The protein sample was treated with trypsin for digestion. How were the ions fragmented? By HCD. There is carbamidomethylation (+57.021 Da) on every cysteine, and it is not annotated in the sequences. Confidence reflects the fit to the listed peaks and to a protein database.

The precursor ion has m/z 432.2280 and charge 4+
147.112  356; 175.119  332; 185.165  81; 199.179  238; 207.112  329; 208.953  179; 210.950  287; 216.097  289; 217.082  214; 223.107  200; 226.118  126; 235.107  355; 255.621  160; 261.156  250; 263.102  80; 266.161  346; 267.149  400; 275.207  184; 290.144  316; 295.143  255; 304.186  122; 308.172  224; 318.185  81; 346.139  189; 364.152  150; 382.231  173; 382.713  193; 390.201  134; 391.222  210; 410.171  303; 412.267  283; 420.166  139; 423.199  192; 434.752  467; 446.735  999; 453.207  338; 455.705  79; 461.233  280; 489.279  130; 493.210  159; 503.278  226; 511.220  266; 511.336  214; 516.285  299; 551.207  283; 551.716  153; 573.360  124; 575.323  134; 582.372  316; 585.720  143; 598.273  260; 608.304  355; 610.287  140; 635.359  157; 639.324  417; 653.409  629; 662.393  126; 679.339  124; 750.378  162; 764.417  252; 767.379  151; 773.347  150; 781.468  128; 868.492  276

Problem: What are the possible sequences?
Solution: FFDTLAYSQAAVHKK
How sure: high, 99%

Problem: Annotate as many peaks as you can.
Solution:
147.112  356 y1; 175.119  332 ?; 185.165  81 ?; 199.179  238 ?; 207.112  329 ?; 208.953  179 ?; 210.950  287 ?; 216.097  289 ?; 217.082  214 ?; 223.107  200 ?; 226.118  126 ?; 235.107  355 ?; 255.621  160 ?; 261.156  250 ?; 263.102  80 ?; 266.161  346 ?; 267.149  400 a2; 275.207  184 y2; 290.144  316 ?; 295.143  255 b2; 304.186  122 ?; 308.172  224 int(AVH); 318.185  81 ?; 346.139  189 int(FDT-H2O); 364.152  150 int(FDT); 382.231  173 ?; 382.713  193 ?; 390.201  134 ?; 391.222  210 ?; 410.171  303 b3; 412.267  283 y3; 420.166  139 ?; 423.199  192 ?; 434.752  467 y8++; 446.735  999 ?; 453.207  338 ?; 455.705  79 ?; 461.233  280 ?; 489.279  130 ?; 493.210  159 b4-H2O; 503.278  226 ?; 511.220  266 b4; 511.336  214 y4; 516.285  299 y9++; 551.207  283 ?; 551.716  153 ?; 573.360  124 ?; 575.323  134 ?; 582.372  316 y5; 585.720  143 ?; 598.273  260 ?; 608.304  355 ?; 610.287  140 ?; 635.359  157 ?; 639.324  417 ?; 653.409  629 y6; 662.393  126 ?; 679.339  124 ?; 750.378  162 ?; 764.417  252 ?; 767.379  151 ?; 773.347  150 ?; 781.468  128 y7; 868.492  276 y8
Probably co-isolated: IRDLHEQLLFANEK, charge 4, m/z 432.24; its peaks: y3 390.201, y4 461.233, y5 608.304, b5 635.359